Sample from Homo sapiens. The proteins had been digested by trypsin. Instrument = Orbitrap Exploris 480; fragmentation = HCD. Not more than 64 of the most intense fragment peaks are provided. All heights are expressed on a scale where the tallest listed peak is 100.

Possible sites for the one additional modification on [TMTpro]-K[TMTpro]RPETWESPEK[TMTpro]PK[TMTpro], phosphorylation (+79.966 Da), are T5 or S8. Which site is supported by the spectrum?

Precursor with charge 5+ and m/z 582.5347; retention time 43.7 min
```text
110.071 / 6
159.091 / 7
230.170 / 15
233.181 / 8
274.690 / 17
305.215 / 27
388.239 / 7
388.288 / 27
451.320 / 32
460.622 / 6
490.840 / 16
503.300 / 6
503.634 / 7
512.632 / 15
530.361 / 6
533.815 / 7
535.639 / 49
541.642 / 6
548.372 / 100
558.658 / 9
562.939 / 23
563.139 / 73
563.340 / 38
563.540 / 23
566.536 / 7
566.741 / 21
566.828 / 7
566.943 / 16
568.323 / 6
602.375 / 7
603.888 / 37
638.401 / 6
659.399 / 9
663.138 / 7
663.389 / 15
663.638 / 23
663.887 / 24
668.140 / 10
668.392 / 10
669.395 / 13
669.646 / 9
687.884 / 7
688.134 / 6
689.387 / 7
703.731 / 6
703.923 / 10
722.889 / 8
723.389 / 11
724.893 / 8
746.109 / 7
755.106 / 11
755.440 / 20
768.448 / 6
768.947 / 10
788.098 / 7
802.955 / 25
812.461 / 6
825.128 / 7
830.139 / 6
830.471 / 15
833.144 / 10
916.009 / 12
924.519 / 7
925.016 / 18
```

Judged by b7^3 at 512.632, b6^2 at 703.923 and b7^2 at 768.448, the fit is to S8 and not to T5. [TMTpro]-K[TMTpro]RPETWES[Phospho]PEK[TMTpro]PK[TMTpro], modified at S8.

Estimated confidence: very strong, 99%
Interpreted peaks:
548.372	y2
563.139	p-H3PO4^5 iso1
563.340	p-H3PO4^5 iso2
603.888	y5^2
451.320	y1
305.215	cleaved tag
802.955	b8-H3PO4^2
563.540	p-H3PO4^5 iso3
562.939	p-H3PO4^5
274.690	y2^2
490.840	y3^2
512.632	b7^3
916.009	b10-H3PO4^2
768.947	b7^2 iso1
703.923	b6^2
602.375	b5-NH3^2
159.091	Imm-W
768.448	b7^2
638.401	y6-H3PO4^2
530.361	y2-H2O